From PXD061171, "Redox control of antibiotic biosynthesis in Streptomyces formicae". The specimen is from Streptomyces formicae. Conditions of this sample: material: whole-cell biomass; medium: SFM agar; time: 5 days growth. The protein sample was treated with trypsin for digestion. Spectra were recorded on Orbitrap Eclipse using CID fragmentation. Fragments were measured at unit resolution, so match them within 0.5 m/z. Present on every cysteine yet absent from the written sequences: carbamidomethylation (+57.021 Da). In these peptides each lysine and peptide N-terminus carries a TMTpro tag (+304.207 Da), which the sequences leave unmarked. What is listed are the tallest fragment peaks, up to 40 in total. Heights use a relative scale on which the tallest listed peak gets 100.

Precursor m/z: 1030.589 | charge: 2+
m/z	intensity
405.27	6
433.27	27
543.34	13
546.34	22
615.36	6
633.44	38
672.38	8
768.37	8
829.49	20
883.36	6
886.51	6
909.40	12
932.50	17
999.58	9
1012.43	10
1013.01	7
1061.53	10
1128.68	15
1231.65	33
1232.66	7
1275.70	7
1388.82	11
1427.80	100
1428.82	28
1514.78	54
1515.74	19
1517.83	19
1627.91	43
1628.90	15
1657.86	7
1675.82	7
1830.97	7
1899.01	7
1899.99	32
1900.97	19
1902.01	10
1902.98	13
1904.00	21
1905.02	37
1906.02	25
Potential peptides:
  QLSPVGLEFIESAPLR [99%]
Mods: only the fixed ones
Explained intensity: 73%
Backbone bonds with an ion: 11 of 15
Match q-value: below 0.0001
Organism: Streptomyces formicae
Precursor neutral mass: 2059.163 Da
Order not fixed by the main ion series: P4-V5, S12-A13, P14-R16
Peak labels: 405.27 -> a1; 433.27 -> b1; 543.34 -> y5; 546.34 -> b2; 615.36 -> b3-H2O; 633.44 -> b3; 672.38 -> y6; 768.37 -> y7-NH3; 829.49 -> b5; 886.51 -> b6; 932.50 -> y8; 999.58 -> b7; 1061.53 -> y9; 1128.68 -> b8; 1231.65 -> y11; 1232.66 -> y11 isotope; 1275.70 -> b9; 1388.82 -> b10; 1427.80 -> y13; 1428.82 -> y13 isotope; 1514.78 -> y14; 1515.74 -> y14 isotope; 1517.83 -> b11; 1627.91 -> y15; 1628.90 -> y15 isotope; 1657.86 -> b13-H2O; 1675.82 -> b13